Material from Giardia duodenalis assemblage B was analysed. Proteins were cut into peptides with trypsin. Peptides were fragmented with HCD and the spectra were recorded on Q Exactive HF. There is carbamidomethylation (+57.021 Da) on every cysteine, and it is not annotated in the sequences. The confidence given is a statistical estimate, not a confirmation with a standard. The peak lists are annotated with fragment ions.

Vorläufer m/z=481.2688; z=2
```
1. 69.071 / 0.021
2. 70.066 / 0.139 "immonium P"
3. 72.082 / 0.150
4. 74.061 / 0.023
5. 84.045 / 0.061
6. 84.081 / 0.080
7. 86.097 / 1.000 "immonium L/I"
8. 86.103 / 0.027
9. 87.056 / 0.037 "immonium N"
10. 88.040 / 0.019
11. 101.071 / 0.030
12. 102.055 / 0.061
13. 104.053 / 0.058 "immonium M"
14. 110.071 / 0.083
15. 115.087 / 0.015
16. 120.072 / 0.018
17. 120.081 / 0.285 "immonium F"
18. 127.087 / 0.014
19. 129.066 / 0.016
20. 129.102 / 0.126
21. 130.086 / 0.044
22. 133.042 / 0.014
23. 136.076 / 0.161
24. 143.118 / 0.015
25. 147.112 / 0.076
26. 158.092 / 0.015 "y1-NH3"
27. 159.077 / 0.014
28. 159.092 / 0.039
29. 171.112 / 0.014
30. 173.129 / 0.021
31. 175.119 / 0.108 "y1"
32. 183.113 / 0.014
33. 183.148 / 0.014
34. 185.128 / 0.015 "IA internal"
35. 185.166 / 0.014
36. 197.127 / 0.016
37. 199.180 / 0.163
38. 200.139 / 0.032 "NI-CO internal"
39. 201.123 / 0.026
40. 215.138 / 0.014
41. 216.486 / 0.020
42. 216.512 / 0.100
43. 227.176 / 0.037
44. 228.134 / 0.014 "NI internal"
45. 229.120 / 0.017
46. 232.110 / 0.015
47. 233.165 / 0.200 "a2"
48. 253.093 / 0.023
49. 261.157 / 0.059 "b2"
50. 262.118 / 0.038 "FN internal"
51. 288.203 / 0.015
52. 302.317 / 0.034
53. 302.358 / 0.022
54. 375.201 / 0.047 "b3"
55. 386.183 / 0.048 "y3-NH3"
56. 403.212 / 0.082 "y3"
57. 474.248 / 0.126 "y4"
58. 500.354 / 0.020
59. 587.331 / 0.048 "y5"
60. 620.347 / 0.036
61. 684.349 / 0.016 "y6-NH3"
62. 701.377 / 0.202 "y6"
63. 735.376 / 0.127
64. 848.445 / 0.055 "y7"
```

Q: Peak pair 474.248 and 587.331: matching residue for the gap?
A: The gap comes to 113.083. The residue that fits is leucine or isoleucine (L/I), residue mass 113.084.

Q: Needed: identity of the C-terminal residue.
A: R, that is, arginine.

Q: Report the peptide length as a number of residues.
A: The peptide has 8 residues.

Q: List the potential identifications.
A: {"IFNIAPMR": "confident"}

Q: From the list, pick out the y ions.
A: y1, y3, y4, y5, y6 and y7.